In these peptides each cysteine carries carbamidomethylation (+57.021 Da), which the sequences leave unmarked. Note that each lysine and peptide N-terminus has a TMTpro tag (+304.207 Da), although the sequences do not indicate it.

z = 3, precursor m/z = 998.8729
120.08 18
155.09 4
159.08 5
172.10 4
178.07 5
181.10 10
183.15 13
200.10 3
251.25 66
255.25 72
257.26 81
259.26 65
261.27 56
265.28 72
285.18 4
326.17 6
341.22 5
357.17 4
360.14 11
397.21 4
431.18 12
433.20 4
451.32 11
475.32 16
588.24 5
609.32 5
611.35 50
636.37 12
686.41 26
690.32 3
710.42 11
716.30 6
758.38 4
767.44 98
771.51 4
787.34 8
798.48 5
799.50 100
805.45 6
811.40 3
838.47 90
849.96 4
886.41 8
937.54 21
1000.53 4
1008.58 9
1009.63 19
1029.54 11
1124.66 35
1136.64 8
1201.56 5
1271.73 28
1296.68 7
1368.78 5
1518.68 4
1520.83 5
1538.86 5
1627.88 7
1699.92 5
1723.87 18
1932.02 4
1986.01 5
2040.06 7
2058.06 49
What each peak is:
| m/z | ion |
|---|---|
| 451.32 | y_1 +K |
| 611.35 | y_2 +C |
| 710.42 | y_3 +V |
| 767.44 | y_4 +G |
| 838.47 | y_5 +A |
| 937.54 | y_6 +V |
| 1008.58 | y_7 +A |
| 1136.64 | y_8 +Q |
| 1723.87 | y_14 |
| 475.32 | b_2 +GL |
| 686.41 | b_4 +PN |
| 799.50 | b_5 +L |
| 1009.63 | b_7 +PI |
| 1124.66 | b_8 +D |
| 1271.73 | b_9 +F |
| 1368.78 | b_10 +P |
| 1627.88 | b_13 +TSA |
| 2058.06 | b_17 |
| 1538.86 | b_12-H2O |
| 2040.06 | b_17-H2O |
| 588.24 | internal-PTSAAC |
| 120.08 | F immonium |
Candidate: GLPNLPIDFPTSAACQAVAGVCK - 99%
Mods: only the fixed ones | Molecular formula: C120[13C]14H218N30[15N]4O38S2 | Mass error: +0.2 ppm | Explained intensity: 50% | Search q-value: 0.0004 | Observed mass: 2993.597 Da | Cleavage: one end was not made by the enzyme

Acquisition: Sample: Cricetulus griseus. Protein cleavage by trypsin. MS used: timsTOF Pro.